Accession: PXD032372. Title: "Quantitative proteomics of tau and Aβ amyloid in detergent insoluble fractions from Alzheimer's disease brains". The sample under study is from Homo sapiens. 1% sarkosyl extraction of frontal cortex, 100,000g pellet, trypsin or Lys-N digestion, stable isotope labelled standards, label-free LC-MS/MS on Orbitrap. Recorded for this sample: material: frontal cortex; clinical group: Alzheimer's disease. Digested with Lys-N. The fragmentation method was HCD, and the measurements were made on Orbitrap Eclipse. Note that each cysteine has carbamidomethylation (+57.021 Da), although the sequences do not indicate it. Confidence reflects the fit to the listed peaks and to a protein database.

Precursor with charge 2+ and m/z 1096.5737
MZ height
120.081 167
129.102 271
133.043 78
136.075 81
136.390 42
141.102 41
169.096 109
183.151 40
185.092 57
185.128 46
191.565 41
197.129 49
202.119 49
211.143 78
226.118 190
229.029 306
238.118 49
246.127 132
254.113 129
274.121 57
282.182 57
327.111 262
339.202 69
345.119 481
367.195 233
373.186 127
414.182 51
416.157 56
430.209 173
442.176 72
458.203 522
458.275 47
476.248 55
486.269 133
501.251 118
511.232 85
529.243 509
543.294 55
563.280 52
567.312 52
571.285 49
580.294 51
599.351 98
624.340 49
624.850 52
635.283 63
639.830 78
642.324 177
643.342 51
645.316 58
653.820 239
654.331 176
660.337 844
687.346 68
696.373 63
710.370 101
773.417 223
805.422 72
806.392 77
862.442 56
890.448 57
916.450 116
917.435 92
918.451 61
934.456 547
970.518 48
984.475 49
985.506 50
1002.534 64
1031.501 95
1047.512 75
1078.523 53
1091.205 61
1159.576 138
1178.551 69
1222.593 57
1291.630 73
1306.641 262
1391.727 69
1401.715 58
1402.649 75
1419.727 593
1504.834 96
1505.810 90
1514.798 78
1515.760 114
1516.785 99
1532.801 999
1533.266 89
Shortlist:
1. KLGYAGNTEPQFIIPSCIAI (90%)
Error: -0.9 ppm
Explained intensity: 67%
Order not shown by the fragments: K1-T8, C17-I20
Identified fragments: 476.248 (y4) | 563.280 (y5) | 660.337 (y6) | 773.417 (y7) | 805.422 (b8) | 934.456 (b9) | 1031.501 (b10) | 1159.576 (b11) | 580.294 (b11^2) | 1306.641 (b12) | 653.820 (b12^2) | 1419.727 (b13) | 710.370 (b13^2) | 1532.801 (b14) | 185.128 (y2-18) | 642.324 (y6-18) | 282.182 (b3-17) | 687.346 (b7-17) | 916.450 (b9-18) | 917.435 (b9-17) | 571.285 (b11-18^2) | 645.316 (b12-17^2) | 1401.715 (b13-18) | 1514.798 (b14-18) | 1515.760 (b14-17) | 1391.727 (a13) | 185.092 (int(PS)) | 211.143 (int(IP)) | 226.118 (int(PQ)) | 246.127 (int(CI-28)) | 274.121 (int(CI)) | 327.111 (int(PSC-18)) | 345.119 (int(PSC)) | 373.186 (int(PQF)) | 458.203 (int(IPSC)) | 486.269 (int(PQFI)) | 529.243 (int(PSCIA)) | 599.351 (int(PQFII)) | 120.081 (immonium F) | 133.043 (immonium C(cam)) | 136.075 (immonium Y)